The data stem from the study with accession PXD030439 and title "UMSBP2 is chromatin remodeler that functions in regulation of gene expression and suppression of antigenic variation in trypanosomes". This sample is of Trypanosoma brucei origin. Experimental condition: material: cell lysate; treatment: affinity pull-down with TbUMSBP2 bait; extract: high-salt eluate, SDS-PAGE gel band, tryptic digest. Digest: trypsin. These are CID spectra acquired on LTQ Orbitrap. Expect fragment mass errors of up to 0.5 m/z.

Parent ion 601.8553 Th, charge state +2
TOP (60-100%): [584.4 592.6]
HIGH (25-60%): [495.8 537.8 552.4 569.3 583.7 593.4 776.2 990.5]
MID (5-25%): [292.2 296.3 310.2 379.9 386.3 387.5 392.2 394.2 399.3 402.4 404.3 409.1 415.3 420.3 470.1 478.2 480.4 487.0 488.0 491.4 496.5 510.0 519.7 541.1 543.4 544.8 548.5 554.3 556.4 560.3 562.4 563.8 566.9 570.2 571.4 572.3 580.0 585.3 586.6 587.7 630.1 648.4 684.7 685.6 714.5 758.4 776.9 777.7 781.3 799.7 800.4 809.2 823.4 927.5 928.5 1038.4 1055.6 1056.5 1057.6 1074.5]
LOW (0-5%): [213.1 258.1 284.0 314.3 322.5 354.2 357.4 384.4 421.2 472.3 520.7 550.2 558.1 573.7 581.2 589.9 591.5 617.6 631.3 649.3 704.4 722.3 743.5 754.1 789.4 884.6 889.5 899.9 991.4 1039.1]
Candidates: {"VLTLKEDKEK": "confident, 99%"}
Molecular formula: C53H95N13O18
Cleavages seen: 7 of 9
Protein's organism: Trypanosoma brucei
Neutral mass: 1201.696 Da
Interpreted peaks: 213.1 = b2, 258.1 = y2-18, 296.3 = b3-18, 314.3 = b3, 386.3 = y3-18, 399.3 = a4, 404.3 = y3, 495.8 = y8(2+), 552.4 = y9(2+), 592.6 = prec-18(2+), 631.3 = y5-17, 648.4 = y5, 649.3 = y5 13C, 758.4 = y6-18, 799.7 = b7, 889.5 = y7, 927.5 = b8, 928.5 = b8 13C, 990.5 = y8, 991.4 = y8 13C, 1056.5 = b9, 1057.6 = b9 13C